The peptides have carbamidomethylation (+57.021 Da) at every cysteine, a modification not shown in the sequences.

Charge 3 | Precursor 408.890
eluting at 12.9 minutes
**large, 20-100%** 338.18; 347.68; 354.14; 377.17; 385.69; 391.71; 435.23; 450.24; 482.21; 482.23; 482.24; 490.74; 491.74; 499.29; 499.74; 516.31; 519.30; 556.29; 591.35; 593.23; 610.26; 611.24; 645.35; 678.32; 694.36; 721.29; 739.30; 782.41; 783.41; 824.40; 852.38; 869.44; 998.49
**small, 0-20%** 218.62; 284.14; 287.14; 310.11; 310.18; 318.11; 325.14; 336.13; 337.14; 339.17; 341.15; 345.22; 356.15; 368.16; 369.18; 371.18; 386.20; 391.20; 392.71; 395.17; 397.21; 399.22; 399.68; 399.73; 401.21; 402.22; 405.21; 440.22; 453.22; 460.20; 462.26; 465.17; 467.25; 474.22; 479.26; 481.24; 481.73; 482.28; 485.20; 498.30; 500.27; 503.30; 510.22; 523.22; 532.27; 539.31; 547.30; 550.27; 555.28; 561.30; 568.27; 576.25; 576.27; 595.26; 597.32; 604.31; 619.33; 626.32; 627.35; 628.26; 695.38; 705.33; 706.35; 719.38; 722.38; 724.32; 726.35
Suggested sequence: LIESHEQQIK - confident
Modifications: none
Elemental formula: C53H89N15O18
Monoisotopic mass: 1223.6510 Da
Explained intensity: 29%
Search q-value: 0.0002
Peak labels: 354.14 = int ESH | 391.71 = y6++ | 395.17 = int HEQ | 435.23 = y7++ | 490.74 = y8-H2O++ | 498.30 = y4-H2O+ | 499.29 = y4-NH3+ | 499.74 = y8++ | 516.31 = y4+ | 556.29 = y9++ | 627.35 = y5-H2O+ | 645.35 = y5+ | 782.41 = y6+ | 869.44 = y7+ | 998.49 = y8+

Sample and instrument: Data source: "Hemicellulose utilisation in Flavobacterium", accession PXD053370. The sample was taken from Flavobacterium sp. F52. Sample details: strain: DSM2064 (UW101); material: whole cells; medium: minimal A medium with glucose. Digestion of the proteins employed trypsin. Instrument = Orbitrap Fusion.